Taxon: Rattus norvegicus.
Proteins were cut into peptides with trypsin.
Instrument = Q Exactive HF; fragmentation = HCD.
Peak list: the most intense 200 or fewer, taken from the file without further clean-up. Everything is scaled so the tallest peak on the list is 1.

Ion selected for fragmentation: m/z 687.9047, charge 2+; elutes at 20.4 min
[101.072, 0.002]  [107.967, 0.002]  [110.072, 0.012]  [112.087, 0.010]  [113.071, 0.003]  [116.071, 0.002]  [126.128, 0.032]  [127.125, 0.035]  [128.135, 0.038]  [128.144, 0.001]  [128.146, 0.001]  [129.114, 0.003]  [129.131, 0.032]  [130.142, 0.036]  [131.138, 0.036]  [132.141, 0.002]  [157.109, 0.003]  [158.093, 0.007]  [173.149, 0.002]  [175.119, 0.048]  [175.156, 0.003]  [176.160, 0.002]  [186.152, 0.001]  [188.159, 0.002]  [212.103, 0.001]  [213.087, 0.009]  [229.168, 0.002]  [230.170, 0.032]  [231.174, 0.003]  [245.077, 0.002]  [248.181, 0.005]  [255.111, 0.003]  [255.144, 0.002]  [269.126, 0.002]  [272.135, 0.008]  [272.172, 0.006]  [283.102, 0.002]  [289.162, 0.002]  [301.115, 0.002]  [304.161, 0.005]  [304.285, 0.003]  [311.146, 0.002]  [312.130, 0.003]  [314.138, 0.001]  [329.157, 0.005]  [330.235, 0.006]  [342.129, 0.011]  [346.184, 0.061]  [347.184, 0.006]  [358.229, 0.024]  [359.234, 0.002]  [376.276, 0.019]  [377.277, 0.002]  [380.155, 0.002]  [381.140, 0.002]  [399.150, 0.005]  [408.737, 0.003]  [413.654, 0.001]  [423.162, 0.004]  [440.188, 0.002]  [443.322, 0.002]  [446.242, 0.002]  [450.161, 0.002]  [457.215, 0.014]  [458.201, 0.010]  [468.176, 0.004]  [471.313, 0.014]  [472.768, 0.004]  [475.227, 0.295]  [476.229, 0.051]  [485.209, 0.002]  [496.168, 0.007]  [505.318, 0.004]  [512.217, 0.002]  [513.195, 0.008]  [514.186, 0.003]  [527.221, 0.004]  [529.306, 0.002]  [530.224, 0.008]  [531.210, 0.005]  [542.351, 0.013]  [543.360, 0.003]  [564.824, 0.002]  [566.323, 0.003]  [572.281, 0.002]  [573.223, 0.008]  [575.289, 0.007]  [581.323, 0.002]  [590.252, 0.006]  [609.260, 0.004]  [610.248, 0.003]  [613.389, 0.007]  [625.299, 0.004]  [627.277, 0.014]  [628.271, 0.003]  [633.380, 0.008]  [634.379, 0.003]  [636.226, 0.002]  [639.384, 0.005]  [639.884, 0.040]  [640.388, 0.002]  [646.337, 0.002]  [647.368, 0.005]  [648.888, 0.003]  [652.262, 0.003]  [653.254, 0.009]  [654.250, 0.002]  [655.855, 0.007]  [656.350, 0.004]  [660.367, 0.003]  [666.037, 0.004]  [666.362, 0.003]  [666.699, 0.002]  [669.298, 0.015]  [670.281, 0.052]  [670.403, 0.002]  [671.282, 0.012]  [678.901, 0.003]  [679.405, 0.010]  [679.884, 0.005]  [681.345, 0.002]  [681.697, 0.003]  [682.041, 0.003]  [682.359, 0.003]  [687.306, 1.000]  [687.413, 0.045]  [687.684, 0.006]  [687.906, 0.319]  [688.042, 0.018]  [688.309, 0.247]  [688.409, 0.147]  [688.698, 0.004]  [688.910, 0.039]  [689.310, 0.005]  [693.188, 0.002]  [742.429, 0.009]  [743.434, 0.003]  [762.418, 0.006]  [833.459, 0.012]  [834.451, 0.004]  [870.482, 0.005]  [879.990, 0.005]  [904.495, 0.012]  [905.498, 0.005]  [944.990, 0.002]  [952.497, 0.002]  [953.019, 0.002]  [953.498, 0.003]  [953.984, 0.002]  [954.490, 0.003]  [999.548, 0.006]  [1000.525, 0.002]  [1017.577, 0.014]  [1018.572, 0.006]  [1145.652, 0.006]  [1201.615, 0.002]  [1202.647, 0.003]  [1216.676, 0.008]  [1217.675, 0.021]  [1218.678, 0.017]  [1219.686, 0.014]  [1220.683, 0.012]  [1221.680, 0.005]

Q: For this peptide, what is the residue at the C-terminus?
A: Lysine, i.e. K.

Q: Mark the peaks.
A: y1+ +K(tmt) at 376.276, y2+ +E at 505.318, y3+ +Q at 633.380, y4+ +E at 762.418, y5+ +A at 833.459, y6+ +A at 904.495, y7+ +L at 1017.577, b1+ +(tmt)-Q at 358.229, b2+ +L at 471.313, b3+ +A at 542.351, b4+ +A at 613.389, b5+ +E at 742.429, b6+ +Q at 870.482, a1+ at 330.235, a2+ at 443.322, precursor-H2O++ at 678.901, precursor++ at 687.906, imm. Q at 101.072, cleaved tag at 230.170, tag reporter at 126.128, tag reporter at 127.125, tag reporter at 128.135, tag reporter at 129.131, tag reporter at 130.142, tag reporter at 131.138, tag reporter isotope at 132.141, cleaved tag isotope at 231.174, b1+ isotope at 359.234, y1+ isotope at 377.277, y3+ isotope at 634.379, precursor++ isotope at 688.409, precursor++ 2nd isotope at 688.910, b5+ isotope at 743.434, y6+ isotope at 905.498, y7+ isotope at 1018.572

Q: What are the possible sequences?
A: (tmt)-QLAAEQEK(tmt), 99%

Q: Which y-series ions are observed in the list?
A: y1, y2, y3, y4, y5, y6 and y7.

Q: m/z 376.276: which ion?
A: It is y1+ at m/z 376.276: the last residue (K), charge 1+.

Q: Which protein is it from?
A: Electron transfer flavoprotein-ubiquinone oxidoreductase, mitochondrial (Etfdh, Q6UPE1), residues 88 to 95.